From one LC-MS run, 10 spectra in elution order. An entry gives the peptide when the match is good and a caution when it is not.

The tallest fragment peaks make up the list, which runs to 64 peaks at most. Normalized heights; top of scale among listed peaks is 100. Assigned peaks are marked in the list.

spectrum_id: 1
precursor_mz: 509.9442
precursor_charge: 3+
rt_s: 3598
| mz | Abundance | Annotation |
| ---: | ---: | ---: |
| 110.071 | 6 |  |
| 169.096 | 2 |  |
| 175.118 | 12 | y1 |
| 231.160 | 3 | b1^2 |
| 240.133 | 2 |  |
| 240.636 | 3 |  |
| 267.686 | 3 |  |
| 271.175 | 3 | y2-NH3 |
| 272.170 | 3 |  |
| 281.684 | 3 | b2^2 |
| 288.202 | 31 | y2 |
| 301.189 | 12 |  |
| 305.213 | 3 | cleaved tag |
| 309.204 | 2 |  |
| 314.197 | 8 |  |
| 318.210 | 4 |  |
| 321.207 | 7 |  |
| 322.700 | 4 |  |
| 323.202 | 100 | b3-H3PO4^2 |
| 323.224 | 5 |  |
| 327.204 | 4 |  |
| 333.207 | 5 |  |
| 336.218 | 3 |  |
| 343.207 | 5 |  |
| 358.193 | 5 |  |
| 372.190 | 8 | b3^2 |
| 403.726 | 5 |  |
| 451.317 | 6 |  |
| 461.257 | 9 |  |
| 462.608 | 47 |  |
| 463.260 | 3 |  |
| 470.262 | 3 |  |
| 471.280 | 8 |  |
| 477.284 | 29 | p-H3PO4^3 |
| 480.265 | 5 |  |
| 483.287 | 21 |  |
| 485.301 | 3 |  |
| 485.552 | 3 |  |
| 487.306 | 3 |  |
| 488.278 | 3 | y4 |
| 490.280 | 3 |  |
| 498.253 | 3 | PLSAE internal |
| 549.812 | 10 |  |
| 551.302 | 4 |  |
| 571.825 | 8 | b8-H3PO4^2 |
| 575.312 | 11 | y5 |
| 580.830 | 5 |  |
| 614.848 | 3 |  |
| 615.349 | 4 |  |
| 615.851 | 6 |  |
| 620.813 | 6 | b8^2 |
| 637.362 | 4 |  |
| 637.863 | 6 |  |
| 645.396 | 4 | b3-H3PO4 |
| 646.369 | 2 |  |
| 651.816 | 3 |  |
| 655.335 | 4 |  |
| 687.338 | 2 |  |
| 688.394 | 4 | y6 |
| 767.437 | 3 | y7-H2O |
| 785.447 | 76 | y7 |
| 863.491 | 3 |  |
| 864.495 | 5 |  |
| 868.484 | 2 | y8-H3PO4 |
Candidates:
- [+304.2071]-RTT[+79.9663]PLSAEIR [98%]
Mods: a TMTpro tag on the N-terminus and phosphorylation on T3
Error: -2.3 ppm

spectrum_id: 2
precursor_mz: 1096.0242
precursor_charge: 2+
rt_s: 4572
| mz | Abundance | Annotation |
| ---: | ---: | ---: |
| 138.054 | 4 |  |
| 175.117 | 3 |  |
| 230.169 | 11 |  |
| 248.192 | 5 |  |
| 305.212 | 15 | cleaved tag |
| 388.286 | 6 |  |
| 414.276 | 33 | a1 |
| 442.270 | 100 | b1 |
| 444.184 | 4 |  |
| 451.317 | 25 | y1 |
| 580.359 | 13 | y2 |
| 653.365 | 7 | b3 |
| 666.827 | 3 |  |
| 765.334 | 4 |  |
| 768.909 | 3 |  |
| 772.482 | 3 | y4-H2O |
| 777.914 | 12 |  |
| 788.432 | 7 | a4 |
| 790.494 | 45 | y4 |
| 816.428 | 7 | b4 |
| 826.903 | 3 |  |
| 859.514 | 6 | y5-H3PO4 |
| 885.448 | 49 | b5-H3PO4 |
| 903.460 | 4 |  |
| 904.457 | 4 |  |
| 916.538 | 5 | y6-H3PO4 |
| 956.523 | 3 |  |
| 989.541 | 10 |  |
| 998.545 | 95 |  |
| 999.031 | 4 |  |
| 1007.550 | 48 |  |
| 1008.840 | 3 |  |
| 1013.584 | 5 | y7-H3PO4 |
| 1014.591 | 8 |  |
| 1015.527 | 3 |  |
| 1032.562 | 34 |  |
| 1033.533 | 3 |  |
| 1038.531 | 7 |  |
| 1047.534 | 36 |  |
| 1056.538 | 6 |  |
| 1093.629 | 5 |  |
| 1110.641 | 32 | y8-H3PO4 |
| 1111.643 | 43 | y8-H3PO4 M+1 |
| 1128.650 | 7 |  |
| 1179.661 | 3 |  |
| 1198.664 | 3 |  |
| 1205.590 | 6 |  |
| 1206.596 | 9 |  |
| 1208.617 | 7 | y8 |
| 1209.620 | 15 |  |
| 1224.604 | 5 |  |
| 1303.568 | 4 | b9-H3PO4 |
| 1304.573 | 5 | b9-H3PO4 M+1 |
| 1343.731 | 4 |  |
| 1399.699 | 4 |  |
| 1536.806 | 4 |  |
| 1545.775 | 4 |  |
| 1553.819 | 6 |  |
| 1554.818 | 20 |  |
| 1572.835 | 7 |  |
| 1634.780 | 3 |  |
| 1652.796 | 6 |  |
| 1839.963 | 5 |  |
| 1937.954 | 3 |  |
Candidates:
- [+304.2071]-HPNYS[+79.9663]PPGS[+79.9663]PIEK[+304.2071] [99%]
Mods: a TMTpro tag on the N-terminus, phosphorylation on S5, phosphorylation on S9 and a TMTpro tag on K13
Error: -3.2 ppm

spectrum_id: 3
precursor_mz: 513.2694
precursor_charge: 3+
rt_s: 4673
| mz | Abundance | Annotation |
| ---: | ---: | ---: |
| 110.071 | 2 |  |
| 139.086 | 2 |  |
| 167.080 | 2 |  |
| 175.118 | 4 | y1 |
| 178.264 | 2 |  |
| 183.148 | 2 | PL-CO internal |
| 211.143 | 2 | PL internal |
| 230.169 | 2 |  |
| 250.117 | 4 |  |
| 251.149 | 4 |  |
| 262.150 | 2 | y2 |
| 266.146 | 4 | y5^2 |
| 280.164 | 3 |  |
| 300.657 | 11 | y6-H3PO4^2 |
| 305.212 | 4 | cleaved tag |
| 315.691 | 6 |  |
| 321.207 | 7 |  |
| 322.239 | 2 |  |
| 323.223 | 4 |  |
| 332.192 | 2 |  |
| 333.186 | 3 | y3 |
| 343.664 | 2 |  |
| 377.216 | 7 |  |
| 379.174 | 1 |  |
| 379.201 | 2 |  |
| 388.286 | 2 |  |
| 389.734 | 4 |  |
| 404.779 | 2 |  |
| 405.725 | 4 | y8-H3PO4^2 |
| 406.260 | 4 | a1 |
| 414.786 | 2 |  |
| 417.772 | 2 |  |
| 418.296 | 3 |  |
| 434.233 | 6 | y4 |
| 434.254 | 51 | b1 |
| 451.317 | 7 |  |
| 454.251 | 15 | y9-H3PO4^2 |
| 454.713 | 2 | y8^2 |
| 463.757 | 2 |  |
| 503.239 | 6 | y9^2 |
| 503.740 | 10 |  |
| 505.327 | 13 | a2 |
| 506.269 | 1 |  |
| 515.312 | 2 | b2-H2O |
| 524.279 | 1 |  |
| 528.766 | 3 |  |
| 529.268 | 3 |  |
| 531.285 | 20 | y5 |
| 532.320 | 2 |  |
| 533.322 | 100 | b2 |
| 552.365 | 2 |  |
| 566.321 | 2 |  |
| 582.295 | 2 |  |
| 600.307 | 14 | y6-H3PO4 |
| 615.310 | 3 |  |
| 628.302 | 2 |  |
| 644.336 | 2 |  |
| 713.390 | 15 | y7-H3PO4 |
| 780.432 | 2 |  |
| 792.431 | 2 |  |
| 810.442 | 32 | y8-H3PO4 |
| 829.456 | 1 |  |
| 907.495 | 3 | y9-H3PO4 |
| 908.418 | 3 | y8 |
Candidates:
- [+304.2071]-EVPPLS[+79.9663]PTASR [99%]
Mods: a TMTpro tag on the N-terminus and phosphorylation on S6
Error: -0.6 ppm

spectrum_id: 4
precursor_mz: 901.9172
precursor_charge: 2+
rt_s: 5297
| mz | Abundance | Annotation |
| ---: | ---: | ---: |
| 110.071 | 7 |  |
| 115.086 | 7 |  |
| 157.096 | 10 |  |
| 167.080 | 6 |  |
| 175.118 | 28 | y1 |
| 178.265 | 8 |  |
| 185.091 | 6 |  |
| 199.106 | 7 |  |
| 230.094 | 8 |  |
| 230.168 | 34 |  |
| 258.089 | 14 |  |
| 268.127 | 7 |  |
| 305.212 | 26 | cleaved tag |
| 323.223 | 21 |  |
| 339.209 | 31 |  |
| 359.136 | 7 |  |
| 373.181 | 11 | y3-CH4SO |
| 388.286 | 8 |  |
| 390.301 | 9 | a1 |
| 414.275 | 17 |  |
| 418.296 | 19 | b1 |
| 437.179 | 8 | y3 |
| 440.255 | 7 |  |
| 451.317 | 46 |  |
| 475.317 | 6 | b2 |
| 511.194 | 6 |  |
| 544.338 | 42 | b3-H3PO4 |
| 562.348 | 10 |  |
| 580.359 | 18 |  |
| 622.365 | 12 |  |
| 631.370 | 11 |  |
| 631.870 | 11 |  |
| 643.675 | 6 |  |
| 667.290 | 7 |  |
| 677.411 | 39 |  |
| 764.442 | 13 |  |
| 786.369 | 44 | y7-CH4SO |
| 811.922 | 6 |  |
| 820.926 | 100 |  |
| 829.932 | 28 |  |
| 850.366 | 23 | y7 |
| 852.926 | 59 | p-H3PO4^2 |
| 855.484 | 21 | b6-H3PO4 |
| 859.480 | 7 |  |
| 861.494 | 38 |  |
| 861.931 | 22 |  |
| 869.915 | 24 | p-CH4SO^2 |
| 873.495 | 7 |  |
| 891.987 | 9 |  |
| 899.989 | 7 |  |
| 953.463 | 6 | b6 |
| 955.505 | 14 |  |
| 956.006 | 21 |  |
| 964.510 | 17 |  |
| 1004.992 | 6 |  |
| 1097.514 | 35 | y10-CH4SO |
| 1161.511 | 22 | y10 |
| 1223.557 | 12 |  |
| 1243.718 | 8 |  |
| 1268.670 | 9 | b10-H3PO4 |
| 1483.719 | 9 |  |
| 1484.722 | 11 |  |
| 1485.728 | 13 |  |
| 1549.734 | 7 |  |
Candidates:
- [+304.2071]-LGS[+79.9663]PVDGLQDM[+15.9949]DR [99%]
Mods: a TMTpro tag on the N-terminus, phosphorylation on S3 and oxidation on M11
Error: -2.4 ppm

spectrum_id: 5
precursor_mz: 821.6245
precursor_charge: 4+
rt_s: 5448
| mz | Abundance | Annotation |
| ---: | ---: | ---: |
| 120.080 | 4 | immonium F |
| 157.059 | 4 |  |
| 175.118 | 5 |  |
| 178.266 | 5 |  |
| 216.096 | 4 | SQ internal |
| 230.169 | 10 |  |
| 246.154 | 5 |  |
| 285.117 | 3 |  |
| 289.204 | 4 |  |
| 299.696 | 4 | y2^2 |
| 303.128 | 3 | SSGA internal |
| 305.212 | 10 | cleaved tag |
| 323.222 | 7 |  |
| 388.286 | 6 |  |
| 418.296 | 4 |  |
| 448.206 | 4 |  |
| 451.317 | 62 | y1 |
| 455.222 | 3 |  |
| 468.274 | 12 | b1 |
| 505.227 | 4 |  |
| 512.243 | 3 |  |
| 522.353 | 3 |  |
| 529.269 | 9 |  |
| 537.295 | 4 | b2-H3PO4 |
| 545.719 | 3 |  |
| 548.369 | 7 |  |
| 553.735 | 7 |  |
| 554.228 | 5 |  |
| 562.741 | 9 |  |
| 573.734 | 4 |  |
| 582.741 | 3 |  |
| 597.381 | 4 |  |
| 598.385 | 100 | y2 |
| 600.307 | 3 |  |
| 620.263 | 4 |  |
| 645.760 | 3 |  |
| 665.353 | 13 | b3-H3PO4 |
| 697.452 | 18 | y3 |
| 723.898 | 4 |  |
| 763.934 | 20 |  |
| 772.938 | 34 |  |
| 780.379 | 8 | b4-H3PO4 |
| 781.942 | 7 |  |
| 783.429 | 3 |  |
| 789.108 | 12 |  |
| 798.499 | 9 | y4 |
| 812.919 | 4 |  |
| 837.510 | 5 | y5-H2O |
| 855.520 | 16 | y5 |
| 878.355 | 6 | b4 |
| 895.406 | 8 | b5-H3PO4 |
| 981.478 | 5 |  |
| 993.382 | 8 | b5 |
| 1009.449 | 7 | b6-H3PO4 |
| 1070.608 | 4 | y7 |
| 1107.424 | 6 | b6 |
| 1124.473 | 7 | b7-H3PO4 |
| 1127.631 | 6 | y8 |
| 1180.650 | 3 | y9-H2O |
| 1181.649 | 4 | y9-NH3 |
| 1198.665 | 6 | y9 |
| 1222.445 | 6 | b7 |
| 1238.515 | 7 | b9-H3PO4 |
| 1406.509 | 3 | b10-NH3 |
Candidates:
- [+304.2071]-YS[+79.9663]QDDNDGGSSSSGASSVAGSQGTVFK[+304.2071] [98%]
Mods: a TMTpro tag on the N-terminus, phosphorylation on S2 and a TMTpro tag on K27
Error: -3.7 ppm

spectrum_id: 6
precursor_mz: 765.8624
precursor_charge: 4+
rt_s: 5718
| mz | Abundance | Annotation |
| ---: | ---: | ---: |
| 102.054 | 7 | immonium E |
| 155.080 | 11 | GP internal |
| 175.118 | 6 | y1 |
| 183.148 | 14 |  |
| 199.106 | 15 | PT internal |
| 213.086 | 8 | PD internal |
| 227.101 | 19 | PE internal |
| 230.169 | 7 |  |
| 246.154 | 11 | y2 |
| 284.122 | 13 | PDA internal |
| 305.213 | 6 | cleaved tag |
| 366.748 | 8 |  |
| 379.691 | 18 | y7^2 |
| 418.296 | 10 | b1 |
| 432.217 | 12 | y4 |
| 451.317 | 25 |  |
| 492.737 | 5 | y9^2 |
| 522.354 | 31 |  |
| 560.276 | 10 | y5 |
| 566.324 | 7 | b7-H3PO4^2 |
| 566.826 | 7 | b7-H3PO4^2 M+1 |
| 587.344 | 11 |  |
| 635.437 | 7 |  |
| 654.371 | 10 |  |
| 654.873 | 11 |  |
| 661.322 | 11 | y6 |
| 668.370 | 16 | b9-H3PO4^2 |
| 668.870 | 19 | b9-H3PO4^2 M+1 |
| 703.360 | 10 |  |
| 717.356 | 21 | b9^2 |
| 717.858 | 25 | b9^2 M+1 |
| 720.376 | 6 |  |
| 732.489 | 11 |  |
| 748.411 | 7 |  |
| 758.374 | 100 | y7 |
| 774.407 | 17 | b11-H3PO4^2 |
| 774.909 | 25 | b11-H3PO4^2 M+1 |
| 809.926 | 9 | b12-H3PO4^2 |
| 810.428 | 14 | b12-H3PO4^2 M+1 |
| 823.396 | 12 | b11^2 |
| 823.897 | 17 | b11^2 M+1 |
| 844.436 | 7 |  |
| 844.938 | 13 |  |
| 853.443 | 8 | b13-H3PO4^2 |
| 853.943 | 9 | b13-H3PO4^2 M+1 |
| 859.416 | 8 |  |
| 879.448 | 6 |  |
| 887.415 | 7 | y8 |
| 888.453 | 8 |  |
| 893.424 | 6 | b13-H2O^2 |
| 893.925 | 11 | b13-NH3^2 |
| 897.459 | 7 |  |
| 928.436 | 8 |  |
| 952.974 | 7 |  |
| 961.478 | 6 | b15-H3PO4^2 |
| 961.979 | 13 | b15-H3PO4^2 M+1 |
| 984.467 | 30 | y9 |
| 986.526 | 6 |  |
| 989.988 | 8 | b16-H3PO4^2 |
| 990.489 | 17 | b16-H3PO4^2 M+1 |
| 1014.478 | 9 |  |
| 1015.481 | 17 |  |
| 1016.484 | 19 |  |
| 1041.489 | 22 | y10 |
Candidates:
- [+304.2071]-IVERPYS[+79.9663]GFPDASSEGPEPTQGEAR [99%]
Mods: a TMTpro tag on the N-terminus and phosphorylation on S7
Error: +0.2 ppm
Specificity: one end was not made by the enzyme

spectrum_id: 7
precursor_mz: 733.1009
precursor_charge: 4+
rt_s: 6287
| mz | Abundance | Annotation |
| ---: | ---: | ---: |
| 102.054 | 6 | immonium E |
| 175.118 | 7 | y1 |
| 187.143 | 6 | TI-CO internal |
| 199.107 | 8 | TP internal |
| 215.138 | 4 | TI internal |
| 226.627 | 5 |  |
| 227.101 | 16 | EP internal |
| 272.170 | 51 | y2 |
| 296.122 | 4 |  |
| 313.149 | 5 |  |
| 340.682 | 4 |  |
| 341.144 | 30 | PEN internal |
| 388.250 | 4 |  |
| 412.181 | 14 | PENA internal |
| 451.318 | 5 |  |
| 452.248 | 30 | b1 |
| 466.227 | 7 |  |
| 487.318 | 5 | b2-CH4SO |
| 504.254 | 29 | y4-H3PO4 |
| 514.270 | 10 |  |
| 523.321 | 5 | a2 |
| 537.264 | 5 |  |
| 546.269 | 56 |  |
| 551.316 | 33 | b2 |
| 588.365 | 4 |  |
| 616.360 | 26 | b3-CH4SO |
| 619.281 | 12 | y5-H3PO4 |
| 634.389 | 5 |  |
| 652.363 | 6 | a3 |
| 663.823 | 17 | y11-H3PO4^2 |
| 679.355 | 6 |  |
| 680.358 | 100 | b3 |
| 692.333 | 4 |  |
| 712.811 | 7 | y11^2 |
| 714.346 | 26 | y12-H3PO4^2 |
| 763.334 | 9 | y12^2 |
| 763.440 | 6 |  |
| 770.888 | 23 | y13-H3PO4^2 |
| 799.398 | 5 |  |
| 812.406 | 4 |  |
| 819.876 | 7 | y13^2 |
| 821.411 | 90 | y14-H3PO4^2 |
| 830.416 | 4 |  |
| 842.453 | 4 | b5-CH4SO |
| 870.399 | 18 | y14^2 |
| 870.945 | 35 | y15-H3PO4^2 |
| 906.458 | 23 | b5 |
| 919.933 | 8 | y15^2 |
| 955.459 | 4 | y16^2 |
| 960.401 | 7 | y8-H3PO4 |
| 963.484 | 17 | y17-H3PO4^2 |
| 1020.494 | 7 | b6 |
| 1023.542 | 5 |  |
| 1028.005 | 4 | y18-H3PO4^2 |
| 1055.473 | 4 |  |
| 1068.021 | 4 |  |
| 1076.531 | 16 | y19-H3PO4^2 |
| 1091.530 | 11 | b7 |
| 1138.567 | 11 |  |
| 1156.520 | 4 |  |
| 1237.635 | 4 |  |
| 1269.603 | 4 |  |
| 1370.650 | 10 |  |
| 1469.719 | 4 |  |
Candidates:
- [+304.2071]-M[+15.9949]VEPENAVTITPLRPEDDYS[+79.9663]PR [99%]
Mods: a TMTpro tag on the N-terminus, oxidation on M1 and phosphorylation on S20
Error: -5.3 ppm

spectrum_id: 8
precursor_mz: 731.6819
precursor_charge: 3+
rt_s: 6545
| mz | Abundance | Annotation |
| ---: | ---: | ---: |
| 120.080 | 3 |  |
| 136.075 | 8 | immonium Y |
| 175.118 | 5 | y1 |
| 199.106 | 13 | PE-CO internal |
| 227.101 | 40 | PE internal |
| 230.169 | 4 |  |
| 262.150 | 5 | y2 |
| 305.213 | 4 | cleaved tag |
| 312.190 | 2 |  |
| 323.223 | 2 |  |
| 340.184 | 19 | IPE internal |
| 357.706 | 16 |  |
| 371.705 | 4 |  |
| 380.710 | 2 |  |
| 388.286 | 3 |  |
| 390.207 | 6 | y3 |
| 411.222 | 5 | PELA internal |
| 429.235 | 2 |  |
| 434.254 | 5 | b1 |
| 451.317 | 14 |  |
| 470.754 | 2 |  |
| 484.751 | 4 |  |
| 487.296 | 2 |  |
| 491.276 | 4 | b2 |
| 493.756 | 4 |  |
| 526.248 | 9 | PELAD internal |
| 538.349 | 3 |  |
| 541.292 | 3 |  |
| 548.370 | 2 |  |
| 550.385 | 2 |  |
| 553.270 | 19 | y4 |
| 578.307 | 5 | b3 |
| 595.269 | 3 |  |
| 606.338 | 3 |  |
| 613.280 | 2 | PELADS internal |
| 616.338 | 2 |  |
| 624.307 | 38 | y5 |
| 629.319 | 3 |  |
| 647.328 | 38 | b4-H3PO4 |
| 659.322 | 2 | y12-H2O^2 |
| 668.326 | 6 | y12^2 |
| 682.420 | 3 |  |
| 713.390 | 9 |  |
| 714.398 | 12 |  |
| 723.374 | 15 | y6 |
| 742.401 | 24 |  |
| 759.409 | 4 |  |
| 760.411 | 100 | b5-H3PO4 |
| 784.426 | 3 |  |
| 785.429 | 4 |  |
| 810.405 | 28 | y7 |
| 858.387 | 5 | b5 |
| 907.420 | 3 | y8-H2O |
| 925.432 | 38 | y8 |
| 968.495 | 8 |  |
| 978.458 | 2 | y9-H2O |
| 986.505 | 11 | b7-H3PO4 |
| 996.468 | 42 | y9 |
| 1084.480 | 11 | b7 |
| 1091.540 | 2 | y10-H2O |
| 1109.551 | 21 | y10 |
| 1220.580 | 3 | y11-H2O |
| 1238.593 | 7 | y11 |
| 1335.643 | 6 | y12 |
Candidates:
- [+304.2071]-EGSS[+79.9663]IPELADSVAYQSR [95%]
Mods: a TMTpro tag on the N-terminus and phosphorylation on S4
Error: -3.8 ppm

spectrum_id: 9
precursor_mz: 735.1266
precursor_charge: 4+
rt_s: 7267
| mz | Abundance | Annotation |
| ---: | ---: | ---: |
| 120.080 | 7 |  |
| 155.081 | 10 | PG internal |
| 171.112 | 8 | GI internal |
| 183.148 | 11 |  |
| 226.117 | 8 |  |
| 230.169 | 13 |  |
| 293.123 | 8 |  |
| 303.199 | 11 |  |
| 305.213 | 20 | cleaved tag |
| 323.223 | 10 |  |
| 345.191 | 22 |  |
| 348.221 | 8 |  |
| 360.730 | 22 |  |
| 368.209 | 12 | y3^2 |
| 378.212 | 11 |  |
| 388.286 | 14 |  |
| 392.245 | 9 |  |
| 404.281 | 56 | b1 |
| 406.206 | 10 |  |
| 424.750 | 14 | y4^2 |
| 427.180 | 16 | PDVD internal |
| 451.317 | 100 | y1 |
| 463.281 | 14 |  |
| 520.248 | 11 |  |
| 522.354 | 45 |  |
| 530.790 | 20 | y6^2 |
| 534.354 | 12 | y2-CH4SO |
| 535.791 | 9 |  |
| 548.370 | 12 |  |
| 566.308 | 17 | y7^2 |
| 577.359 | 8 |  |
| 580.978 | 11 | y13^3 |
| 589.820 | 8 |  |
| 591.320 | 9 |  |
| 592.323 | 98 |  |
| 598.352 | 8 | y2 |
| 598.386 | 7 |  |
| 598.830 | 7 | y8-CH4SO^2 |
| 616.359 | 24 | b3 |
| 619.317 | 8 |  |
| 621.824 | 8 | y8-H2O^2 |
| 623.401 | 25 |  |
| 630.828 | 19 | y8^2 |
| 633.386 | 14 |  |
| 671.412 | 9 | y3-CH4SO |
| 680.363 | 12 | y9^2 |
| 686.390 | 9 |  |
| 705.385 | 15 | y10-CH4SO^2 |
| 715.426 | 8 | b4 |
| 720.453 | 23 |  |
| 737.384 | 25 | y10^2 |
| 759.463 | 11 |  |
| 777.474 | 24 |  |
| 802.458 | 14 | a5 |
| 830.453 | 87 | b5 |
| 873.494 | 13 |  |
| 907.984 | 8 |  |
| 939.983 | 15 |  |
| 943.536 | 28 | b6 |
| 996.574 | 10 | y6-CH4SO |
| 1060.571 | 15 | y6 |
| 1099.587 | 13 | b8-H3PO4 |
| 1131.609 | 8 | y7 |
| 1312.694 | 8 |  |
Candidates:
- [+304.2071]-VPDVDISS[+79.9663]PGINVEAPDIHM[+15.9949]K[+304.2071] [80%]
- [+304.2071]-VPDVDIS[+79.9663]SPGINVEAPDIHM[+15.9949]K[+304.2071] [15%]

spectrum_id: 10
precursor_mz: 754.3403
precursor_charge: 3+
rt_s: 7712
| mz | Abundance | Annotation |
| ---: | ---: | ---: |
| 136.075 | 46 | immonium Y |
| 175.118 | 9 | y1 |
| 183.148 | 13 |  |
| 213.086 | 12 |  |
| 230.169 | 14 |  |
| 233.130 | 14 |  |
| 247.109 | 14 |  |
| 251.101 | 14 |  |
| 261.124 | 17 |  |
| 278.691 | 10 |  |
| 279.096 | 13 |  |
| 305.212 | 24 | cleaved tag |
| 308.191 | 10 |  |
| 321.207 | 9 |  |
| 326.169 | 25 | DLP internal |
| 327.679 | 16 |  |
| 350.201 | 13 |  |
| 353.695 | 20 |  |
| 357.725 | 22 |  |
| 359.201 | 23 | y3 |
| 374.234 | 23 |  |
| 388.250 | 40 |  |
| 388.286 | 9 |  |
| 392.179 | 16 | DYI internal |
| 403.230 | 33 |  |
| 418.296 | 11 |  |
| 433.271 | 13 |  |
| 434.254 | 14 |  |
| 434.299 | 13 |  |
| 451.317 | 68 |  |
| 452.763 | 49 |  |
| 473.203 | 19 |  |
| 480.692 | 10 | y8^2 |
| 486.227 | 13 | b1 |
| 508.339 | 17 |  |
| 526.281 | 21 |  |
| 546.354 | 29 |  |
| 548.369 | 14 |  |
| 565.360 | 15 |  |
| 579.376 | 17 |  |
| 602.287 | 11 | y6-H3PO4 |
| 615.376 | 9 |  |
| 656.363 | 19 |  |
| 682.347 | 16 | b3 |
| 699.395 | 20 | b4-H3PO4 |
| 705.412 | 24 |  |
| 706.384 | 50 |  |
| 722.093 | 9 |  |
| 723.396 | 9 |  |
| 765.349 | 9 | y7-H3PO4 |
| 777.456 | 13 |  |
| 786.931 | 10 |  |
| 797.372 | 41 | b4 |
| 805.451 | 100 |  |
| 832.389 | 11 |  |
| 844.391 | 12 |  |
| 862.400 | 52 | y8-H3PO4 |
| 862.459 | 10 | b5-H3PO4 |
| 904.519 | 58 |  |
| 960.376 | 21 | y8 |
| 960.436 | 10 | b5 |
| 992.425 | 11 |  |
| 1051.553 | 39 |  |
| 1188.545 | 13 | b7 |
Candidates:
- [+304.2071]-T[+79.9663]PVDYIDLPYSSS[+79.9663]PSR [55%]
- [+304.2071]-T[+79.9663]PVDYIDLPYS[+79.9663]SSPSR [25%]
- [+304.2071]-T[+79.9663]PVDYIDLPYSS[+79.9663]SPSR [20%]

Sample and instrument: The sample: fraction: 5. The protease here was trypsin. The experiment used HCD for fragmentation.